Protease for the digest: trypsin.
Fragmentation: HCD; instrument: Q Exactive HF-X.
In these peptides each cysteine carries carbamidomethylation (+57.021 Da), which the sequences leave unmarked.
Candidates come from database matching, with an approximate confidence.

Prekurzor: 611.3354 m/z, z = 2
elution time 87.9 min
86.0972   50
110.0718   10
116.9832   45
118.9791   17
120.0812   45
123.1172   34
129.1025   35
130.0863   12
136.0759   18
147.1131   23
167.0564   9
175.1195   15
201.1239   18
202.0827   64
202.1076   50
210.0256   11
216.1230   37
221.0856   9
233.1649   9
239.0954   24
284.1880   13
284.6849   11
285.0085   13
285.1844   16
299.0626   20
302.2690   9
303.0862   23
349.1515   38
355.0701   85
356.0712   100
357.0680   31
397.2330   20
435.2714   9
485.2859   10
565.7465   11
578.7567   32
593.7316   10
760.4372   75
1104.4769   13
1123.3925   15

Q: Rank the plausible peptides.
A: SNFIPLDFLR
Posterior probability: 98%

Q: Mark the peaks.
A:
86.0972 Imm-L/I
120.0812 Imm-F
175.1195 y1
202.0827 b2
349.1515 b3
435.2714 y3
760.4372 y6